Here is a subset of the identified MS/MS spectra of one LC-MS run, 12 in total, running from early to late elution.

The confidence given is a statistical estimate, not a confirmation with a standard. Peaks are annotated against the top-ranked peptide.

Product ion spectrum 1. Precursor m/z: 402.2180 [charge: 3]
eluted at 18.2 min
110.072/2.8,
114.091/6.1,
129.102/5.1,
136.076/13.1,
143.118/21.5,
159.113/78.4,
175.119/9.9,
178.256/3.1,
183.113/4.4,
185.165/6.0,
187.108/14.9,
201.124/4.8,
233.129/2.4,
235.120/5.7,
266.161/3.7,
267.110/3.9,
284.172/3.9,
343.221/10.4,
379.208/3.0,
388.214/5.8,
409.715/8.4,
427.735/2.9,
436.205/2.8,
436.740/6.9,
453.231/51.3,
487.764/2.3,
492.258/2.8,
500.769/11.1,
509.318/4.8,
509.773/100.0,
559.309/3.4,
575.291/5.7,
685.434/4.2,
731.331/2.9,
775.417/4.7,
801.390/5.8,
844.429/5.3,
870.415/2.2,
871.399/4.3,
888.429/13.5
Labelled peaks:
- 175.12: y1+ +R
- 575.29: y5+
- 409.72: y7++ +SR
- 453.23: y8++ +S
- 509.77: y9++ +I
- 559.31: y10++ +V
- 187.11: b2+ +SV
- 801.39: y7-NH3+
- 888.43: y8-NH3+
- 500.77: y9-H2O++
- 159.11: a2+
- 183.11: int(IS-H2O)
- 201.12: int(IS)
Likeliest peptide: SVISSRNTGQR
Estimated confidence: high
Chemical formula: C47H85N19O18; Observed mass: 1203.632 Da

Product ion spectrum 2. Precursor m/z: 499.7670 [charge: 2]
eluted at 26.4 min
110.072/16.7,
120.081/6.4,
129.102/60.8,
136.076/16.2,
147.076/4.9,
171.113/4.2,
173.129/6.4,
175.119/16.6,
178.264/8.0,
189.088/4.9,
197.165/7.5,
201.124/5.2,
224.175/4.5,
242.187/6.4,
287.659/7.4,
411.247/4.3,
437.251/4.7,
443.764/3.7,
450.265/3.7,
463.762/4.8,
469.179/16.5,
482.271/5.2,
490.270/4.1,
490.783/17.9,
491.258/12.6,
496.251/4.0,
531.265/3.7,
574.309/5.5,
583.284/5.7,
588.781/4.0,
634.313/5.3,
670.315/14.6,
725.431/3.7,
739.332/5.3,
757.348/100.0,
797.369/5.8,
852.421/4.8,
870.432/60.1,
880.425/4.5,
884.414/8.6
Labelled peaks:
- 175.12: y1+ +R
- 496.25: y4+ +FSS
- 583.28: y5+ +S
- 670.32: y6+ +S
- 757.35: y7+ +S
- 870.43: y8+ +L
- 242.19: b2+ +KL
- 739.33: y7-H2O+
- 852.42: y8-H2O+
- 224.18: b2-H2O+
- 491.26: prec-NH3++
- 173.13: int(LS-CO)
- 201.12: int(LS)
- 120.08: immonium F
Likeliest peptide: KLSSSFSSR
Estimated confidence: high
Chemical formula: C42H71N13O15; Observed mass: 997.519 Da

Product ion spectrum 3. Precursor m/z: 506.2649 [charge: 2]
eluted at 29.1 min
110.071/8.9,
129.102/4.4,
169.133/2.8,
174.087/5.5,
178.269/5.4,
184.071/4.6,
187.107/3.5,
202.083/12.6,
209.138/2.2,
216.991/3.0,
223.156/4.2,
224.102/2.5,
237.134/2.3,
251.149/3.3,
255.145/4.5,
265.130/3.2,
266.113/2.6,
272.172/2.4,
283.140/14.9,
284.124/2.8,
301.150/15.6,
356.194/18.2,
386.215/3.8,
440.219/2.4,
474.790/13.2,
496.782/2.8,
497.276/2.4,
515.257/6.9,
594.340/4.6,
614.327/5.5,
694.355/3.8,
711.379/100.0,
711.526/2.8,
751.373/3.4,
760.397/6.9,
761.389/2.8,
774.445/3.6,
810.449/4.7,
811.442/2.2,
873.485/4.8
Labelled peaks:
- 272.17: y2+ +PR
- 386.22: y3+ +N
- 515.26: y4+ +E
- 614.33: y5+ +V
- 711.38: y6+ +P
- 356.19: y6++
- 810.45: y7+ +V
- 202.08: b2+ +NS
- 301.15: b3+ +V
- 497.28: b5+ +PV
- 255.15: y2-NH3+
- 694.36: y6-NH3+
- 184.07: b2-H2O+
- 283.14: b3-H2O+
- 284.12: b3-NH3+
- 174.09: a2+
- 187.11: int(SV)
Likeliest peptide: NSVPVENPR
Estimated confidence: high
Chemical formula: C42H70N14O15; Observed mass: 1010.515 Da

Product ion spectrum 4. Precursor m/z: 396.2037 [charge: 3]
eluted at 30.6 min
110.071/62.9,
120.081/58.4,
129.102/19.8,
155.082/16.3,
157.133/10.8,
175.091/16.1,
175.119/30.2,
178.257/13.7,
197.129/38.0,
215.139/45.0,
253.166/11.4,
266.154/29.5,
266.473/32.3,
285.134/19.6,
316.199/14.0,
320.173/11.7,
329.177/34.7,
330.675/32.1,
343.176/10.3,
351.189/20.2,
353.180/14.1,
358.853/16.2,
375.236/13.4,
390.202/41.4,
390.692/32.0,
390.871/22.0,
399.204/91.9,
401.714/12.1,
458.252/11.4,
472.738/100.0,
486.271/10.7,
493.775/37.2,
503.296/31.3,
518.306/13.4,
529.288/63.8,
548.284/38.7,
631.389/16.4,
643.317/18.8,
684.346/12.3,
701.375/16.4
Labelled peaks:
- 175.12: y1+ +R
- 266.15: y4++ +ARE
- 330.68: y5++ +E
- 399.20: y6++ +H
- 266.47: y6+++
- 472.74: y7++ +F
- 390.20: b3+ +ELF
- 643.32: y5-NH3+
- 390.69: y6-NH3++
- 215.14: a2+
- 285.13: int(FH)
- 110.07: immonium H
- 120.08: immonium F
Likeliest peptide: ELFHEARER
Estimated confidence: high
Chemical formula: C51H79N17O16; Observed mass: 1185.589 Da

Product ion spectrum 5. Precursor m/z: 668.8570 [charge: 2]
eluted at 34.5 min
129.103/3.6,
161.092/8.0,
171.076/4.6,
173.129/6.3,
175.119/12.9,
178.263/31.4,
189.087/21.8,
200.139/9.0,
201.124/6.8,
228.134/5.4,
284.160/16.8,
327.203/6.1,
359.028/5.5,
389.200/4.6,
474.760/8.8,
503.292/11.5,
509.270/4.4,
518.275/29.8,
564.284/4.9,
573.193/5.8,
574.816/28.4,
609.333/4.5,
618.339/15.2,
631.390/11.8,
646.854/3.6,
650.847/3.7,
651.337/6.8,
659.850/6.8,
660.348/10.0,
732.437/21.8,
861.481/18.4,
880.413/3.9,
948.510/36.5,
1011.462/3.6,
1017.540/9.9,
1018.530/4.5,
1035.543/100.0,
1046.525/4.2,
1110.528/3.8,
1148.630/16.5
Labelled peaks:
- 175.12: y1+ +R
- 503.29: y4+ +NTL
- 631.39: y5+ +K
- 732.44: y6+ +T
- 861.48: y7+ +E
- 948.51: y8+ +S
- 474.76: y8++
- 1035.54: y9+ +S
- 518.28: y9++
- 1148.63: y10+ +I
- 574.82: y10++
- 618.34: y11++ +S
- 189.09: b2+ +TS
- 389.20: b4+ +IS
- 1017.54: y9-H2O+
- 509.27: y9-H2O++
- 609.33: y11-H2O++
- 171.08: b2-H2O+
- 284.16: b3-H2O+
- 161.09: a2+
- 659.85: prec-H2O++
- 660.35: prec-NH3++
- 173.13: int(SI-CO)
- 201.12: int(SI)
Likeliest peptide: TSISSETKNTLR
Estimated confidence: high
Chemical formula: C54H97N17O22; Observed mass: 1335.699 Da

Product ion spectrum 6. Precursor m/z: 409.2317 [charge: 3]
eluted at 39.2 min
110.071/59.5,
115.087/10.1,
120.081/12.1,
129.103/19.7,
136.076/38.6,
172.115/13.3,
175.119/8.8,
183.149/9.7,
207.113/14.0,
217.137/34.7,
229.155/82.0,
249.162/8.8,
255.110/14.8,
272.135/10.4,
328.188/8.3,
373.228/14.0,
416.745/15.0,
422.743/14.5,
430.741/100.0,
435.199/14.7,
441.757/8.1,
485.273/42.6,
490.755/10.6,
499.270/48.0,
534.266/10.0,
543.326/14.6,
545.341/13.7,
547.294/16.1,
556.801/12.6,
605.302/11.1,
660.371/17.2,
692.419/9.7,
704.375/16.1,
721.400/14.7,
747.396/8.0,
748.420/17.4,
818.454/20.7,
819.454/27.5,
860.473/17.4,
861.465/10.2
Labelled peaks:
- 229.16: y2+ +PL
- 692.42: y6+
- 272.14: b2+ +DR
- 435.20: b3+ +Y
- 534.27: b4+ +V
- 605.30: b5+ +A
- 704.38: b6+ +V
- 860.47: b7+ +R
- 430.74: b7++
- 499.27: b8++ +H
- 255.11: b2-NH3+
- 490.76: b8-NH3++
- 110.07: immonium H
- 136.08: immonium Y
Likeliest peptide: DRYVAVRHPL
Estimated confidence: high
Chemical formula: C55H88N18O14; Observed mass: 1224.673 Da

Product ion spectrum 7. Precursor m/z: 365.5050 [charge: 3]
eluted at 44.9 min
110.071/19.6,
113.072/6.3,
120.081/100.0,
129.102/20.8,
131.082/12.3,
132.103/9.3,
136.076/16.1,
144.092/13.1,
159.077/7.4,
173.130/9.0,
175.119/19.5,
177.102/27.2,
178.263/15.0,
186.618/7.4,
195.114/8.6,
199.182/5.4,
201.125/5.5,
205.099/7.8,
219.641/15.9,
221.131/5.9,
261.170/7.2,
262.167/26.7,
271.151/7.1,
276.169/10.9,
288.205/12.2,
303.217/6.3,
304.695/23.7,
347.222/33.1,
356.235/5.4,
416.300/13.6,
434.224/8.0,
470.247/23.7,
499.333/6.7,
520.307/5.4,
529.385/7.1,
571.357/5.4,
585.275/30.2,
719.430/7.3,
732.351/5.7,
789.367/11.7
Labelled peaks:
- 175.12: y1+ +R
- 276.17: y2+ +T
- 470.25: y4+ +GH
- 585.28: y5+ +D
- 732.35: y6+ +F
- 789.37: y7+ +G
- 159.08: b2+ +GT
- 131.08: a2+
- 177.10: int(FG-CO)
- 205.10: int(FG)
- 110.07: immonium H
- 120.08: immonium F
Likeliest peptide: GTFGFDGHTR
Estimated confidence: high
Chemical formula: C48H67N15O15; Observed mass: 1093.493 Da

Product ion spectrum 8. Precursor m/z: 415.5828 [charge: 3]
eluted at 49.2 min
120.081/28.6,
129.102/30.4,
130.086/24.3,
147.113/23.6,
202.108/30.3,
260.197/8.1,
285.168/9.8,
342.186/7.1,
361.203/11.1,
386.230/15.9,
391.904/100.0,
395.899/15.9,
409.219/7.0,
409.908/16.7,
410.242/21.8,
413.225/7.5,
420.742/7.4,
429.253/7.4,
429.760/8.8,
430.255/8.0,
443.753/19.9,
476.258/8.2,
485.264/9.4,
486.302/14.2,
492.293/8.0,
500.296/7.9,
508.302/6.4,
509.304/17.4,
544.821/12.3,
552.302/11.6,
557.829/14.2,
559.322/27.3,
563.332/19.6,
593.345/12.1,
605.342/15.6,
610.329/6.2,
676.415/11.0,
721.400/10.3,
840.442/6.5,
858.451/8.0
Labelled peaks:
- 563.33: y5+
- 676.42: y6+ +L
- 509.30: y9++ +NAR
- 544.82: y10++ +A
- 342.19: b3+ +RAN
- 413.23: b4+ +A
- 285.17: b5++ +R
- 443.75: b8++ +LFG
- 500.30: b9++ +I
- 552.30: b5-NH3+
- 409.91: prec-NH3+++
- 120.08: immonium F
- 410.24: prec-NH3+++ iso1
Likeliest peptide: RANARLFGIRA
Estimated confidence: high
Chemical formula: C54H93N21O13; Observed mass: 1243.727 Da

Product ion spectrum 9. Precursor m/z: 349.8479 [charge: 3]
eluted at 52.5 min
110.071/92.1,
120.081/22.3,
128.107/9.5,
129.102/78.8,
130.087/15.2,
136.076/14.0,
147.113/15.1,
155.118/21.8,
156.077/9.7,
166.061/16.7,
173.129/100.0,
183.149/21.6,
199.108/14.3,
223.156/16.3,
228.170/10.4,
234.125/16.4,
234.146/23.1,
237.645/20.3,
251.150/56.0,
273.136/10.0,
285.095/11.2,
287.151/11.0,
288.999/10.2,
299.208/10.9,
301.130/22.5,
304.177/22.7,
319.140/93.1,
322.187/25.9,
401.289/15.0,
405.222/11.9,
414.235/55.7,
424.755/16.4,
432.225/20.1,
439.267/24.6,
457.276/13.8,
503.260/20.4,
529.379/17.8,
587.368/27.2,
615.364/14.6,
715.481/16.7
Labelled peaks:
- 319.14: y2+ +HY
- 432.23: y3+ +L
- 503.26: y4+ +A
- 228.17: b2+ +KV
- 299.21: b3+ +A
- 414.24: b4+ +D
- 301.13: y2-H2O+
- 199.11: b4-NH3++
- 322.19: int(ALH)
- 110.07: immonium H
- 136.08: immonium Y
Likeliest peptide: KVADMALHY
Estimated confidence: high
Chemical formula: C47H74N12O13S; Observed mass: 1046.522 Da

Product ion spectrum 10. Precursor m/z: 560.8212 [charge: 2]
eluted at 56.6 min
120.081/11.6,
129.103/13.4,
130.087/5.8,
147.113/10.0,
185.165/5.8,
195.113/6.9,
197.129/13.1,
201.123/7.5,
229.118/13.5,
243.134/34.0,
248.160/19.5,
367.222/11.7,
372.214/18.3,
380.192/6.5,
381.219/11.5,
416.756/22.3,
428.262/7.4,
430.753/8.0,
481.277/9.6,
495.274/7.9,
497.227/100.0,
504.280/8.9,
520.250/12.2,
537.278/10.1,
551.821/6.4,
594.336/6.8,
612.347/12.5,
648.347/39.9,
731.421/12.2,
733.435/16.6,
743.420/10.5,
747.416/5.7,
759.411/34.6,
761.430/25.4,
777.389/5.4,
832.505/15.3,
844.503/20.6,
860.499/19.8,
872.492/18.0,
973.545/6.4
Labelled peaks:
- 520.25: b4+
- 648.35: b5+ +K
- 761.43: b6+ +I
- 381.22: b6++
- 860.50: b7+ +V
- 430.75: b7++
- 495.27: b8++ +E
- 243.13: y2-H2O+
- 743.42: b6-H2O+
- 372.21: b6-H2O++
- 733.44: a6+
- 832.51: a7+
- 551.82: prec-H2O++
Likeliest peptide: ERYAKIVEI
Estimated confidence: high
Chemical formula: C51H85N13O15; Observed mass: 1119.628 Da

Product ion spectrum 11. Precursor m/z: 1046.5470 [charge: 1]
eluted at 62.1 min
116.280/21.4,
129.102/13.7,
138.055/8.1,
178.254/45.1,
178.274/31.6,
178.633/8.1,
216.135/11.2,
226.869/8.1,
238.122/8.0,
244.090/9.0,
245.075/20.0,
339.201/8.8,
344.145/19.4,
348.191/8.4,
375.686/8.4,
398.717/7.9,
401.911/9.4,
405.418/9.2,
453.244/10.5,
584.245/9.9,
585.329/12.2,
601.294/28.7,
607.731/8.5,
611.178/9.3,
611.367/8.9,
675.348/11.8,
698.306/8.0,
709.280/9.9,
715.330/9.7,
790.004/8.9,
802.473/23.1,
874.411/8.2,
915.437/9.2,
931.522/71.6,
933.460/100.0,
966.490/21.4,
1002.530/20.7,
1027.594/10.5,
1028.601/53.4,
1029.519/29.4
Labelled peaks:
- 802.47: y7+
- 931.52: y8+ +E
- 245.08: b2+ +DE
- 344.15: b3+ +V
- 601.29: b5+ +TR
- 715.33: b6+ +N
- 915.44: b8+ +LS
- 585.33: y5-NH3+
- 698.31: b6-NH3+
- 1029.52: prec-NH3+
Likeliest peptide: DEVTRNLSL
Estimated confidence: high
Chemical formula: C43H75N13O17; Observed mass: 1045.540 Da

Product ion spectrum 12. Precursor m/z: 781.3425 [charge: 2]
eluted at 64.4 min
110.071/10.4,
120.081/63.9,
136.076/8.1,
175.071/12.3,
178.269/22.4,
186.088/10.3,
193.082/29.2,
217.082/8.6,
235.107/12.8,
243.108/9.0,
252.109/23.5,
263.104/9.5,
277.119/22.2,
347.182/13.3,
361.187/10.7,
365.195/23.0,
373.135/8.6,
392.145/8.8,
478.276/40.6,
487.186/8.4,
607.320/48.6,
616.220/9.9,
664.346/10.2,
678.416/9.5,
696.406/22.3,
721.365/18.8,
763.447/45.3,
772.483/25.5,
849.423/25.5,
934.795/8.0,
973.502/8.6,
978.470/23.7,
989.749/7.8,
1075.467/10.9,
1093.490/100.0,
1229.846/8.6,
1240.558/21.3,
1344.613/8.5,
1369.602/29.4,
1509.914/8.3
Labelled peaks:
- 193.08: y2+ +SS
- 252.11: b2+ +HN
- 365.20: b3+ +L
- 478.28: b4+ +L
- 607.32: b5+ +E
- 664.35: b6+ +G
- 721.37: b7+ +G
- 361.19: b7++
- 849.42: b8+ +Q
- 978.47: b9+ +E
- 1093.49: b10+ +D
- 1240.56: b11+ +F
- 1369.60: b12+ +E
- 175.07: y2-H2O+
- 347.18: b3-H2O+
- 186.09: int(GQ)
- 217.08: int(ES)
- 235.11: int(DF-CO)
- 243.11: int(GGQ)
- 263.10: int(DF)
- 277.12: int(FE)
- 373.14: int(QED)
- 392.15: int(EDF)
- 110.07: immonium H
- 120.08: immonium F
Likeliest peptide: HNLLEGGQEDFESS
Estimated confidence: high
Chemical formula: C65H96N18O27; Observed mass: 1560.670 Da

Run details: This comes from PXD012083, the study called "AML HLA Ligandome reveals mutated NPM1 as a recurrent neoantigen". Sample organism: Homo sapiens. Experimental condition: clinical group: acute myeloid leukemia; extract: HLA-bound peptides (immunoprecipitation). The samples were not digested with a protease. Fragmentation = HCD.